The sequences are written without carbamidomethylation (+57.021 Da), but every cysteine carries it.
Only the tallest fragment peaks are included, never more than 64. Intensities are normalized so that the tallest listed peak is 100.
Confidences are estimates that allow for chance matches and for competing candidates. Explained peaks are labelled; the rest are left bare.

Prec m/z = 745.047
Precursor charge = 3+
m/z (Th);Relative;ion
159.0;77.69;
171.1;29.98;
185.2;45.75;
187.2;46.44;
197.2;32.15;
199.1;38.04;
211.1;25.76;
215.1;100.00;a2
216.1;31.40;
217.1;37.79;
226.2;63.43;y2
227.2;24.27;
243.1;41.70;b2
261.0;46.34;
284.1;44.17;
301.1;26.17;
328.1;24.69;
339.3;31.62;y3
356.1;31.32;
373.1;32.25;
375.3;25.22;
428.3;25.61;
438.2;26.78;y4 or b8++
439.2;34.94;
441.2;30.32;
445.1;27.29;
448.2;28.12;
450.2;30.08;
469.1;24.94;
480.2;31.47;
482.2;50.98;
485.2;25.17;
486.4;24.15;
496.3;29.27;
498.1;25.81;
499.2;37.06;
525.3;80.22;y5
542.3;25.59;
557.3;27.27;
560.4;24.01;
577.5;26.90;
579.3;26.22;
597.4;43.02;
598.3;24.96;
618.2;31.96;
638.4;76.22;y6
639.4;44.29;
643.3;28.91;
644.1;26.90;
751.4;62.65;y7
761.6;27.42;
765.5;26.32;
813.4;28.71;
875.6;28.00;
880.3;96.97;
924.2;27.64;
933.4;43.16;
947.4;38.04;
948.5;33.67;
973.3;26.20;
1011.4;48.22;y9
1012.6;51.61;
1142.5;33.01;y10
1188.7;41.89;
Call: EIASTLMESEMMEILSVLAK(+8) [0.99]
Modified residues: a heavy SILAC label on K20
Elemental formula: C89[13C]6H165N19[15N]2O33S3
Bonds covered: 8 of 19
Protein match: Protein unc-45 homolog A (UNC45A, Q9H3U1)
Position in protein: 895-914
Protein's organism: Homo sapiens
Neutral mass: 2232.119 Da

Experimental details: Sample organism: Homo sapiens. The peptides were measured on Orbitrap Fusion. Fragment tolerance: 0.5 m/z.